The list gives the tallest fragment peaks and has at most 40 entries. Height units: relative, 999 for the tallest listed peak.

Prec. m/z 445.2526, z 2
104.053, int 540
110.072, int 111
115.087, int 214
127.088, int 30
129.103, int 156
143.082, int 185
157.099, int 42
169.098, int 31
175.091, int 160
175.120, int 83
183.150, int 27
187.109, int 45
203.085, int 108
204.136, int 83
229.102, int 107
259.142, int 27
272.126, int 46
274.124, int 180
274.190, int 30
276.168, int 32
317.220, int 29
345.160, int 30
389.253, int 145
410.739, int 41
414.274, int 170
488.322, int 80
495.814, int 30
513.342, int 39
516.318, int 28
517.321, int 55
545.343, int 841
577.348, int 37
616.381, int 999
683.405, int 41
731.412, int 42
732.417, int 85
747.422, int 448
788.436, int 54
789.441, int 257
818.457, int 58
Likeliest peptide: AAMAGVLTR
Posterior probability: 0.99
Not ruled out: none
Mods: none
Chemical formula: C37H68N12O11S
Calculated monoisotopic mass: 888.4851 Da
Explained intensity: 75%
Bonds covered: 8 of 8
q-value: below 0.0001
Protein match: Aminotransferase (C3Y92_04630, A0A4P6HJ19)
Neutral mass: 888.491 Da
Identified fragments: {"616.381": "y(6)", "545.343": "y(5)", "104.053": "Imm-M", "747.422": "y(7)", "115.087": "a(2)", "143.082": "b(2)", "274.124": "b(3)", "175.091": "internal-AM-CO", "129.103": "internal-GV-CO", "389.253": "y(3)", "203.085": "internal-AM", "175.120": "y(1)", "488.322": "y(4)", "818.457": "y(8)", "157.099": "internal-GV", "276.168": "y(2)", "345.160": "b(4)", "259.142": "y(2)-NH3"}

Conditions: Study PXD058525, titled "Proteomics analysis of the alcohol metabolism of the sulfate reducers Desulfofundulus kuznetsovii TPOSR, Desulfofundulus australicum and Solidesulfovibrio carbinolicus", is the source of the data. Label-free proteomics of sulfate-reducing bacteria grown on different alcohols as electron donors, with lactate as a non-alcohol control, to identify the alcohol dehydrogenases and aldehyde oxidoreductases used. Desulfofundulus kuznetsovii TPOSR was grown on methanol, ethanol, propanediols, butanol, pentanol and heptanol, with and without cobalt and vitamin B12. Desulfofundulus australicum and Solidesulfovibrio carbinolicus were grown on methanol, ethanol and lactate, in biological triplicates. Sample conditions: material: cells; genotype: wild type; treatment: electron donor: ethanol; dose: 20 mM; medium: sulfate basal medium with cobalt and vitamin B12; time: mid-exponential phase. Protein cleavage by trypsin. Acquired on Orbitrap Exploris 480 with HCD.